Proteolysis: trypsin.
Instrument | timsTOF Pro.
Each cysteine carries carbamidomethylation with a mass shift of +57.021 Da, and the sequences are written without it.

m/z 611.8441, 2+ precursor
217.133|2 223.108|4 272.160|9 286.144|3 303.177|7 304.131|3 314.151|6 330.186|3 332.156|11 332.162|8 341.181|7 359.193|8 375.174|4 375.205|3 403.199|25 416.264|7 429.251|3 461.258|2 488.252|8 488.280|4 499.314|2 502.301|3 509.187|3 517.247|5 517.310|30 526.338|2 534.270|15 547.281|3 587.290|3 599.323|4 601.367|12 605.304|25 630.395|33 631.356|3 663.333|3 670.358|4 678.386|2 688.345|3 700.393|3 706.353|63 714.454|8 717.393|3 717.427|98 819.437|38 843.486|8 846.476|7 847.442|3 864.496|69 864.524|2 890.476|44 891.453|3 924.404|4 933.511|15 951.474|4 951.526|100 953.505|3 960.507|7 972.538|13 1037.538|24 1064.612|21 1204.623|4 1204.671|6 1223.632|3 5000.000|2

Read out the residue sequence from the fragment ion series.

The 2+ precursor ion, m/z 611.8441, has neutral mass 1221.674 Da.

y series, C-terminal residue first, counted from water plus a proton (19.018):
y2 303.177: +284.159 = perhaps Q + R (order unknown)
y3 416.264: +113.087 = L/I
y4 517.310: +101.046 = T
y5 630.395: +113.085 = L/I
y6 717.427: +87.032 = S
y7 864.496: +147.069 = F
y8 951.526: +87.030 = S
y9 1064.612: +113.086 = L/I
From the final y ion to the whole peptide (MH+): 158.07 = perhaps A + S, or G + T (order unknown)

b series, reading in from the N-terminus, initial value a proton (1.007):
b ion 272.160: +271.153 = a gap (residues unknown)
b ion 359.193: +87.033 = S

These singly charged ions give only part of the sequence: {158.07}LSFSLTL{284.159}. Read L as L or I.

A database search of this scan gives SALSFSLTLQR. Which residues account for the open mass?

158.07 Da is SA, whose residues add up to 158.069.
284.159 Da is QR, whose residues add up to 284.160.
The whole peptide comes to 1221.672 Da, against 1221.674 measured.

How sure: 99%
Identified fragments: b3 = 272.160, y2 = 303.177, b4-H2O = 341.181, b4 = 359.193, y3 = 416.264, b5-H2O = 488.252, y4 = 517.310, y5 = 630.395, y6 = 717.427, y7 = 864.496, y8-H2O = 933.511, y8 = 951.526, y9 = 1064.612